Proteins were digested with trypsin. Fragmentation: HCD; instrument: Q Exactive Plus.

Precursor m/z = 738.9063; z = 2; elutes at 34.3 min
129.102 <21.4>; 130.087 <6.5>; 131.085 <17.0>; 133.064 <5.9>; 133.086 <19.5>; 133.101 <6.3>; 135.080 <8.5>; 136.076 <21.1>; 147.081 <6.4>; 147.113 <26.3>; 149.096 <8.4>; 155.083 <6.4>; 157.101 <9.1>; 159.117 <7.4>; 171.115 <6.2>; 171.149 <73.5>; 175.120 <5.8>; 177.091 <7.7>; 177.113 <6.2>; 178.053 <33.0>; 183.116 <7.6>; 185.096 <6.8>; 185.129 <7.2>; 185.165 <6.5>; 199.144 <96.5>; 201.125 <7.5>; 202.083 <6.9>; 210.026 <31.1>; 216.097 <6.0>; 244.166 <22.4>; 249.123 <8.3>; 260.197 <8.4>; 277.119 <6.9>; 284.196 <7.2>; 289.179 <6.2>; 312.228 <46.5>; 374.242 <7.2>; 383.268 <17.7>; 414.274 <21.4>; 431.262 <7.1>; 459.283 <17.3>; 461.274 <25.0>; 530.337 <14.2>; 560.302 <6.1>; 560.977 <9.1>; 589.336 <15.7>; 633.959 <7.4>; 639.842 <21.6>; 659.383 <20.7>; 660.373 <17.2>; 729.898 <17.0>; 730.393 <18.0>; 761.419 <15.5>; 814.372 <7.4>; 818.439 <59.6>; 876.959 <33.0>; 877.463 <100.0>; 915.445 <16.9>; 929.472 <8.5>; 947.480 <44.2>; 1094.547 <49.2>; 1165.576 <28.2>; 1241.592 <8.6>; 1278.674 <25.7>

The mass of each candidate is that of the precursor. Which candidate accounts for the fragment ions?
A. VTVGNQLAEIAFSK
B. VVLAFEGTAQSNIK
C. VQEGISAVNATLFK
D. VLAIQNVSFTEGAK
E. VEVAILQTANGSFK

B: VVLAFEGTAQSNIK. Matched b and y ions: 2 for A, 18 for B, 1 for C, 2 for D and 1 for E.

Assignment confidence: near certain
Peaks accounted for: {"129.102": "y1-H2O", "130.087": "y1-NH3", "147.113": "y1", "171.149": "a2", "185.129": "internal-LA", "199.144": "b2", "202.083": "internal-SN", "216.097": "internal-QS", "249.123": "internal-FE-CO", "260.197": "y2", "277.119": "internal-FE", "284.196": "internal-VLA", "312.228": "b3", "374.242": "y3", "383.268": "b4", "461.274": "y4", "530.337": "b5", "589.336": "y5", "639.842": "y12^2", "659.383": "b6", "660.373": "y6", "729.898": "prec-H2O^2", "730.393": "prec-NH3^2", "761.419": "y7", "818.439": "y8", "929.472": "y9-H2O", "947.480": "y9", "1094.547": "y10", "1165.576": "y11", "1278.674": "y12"}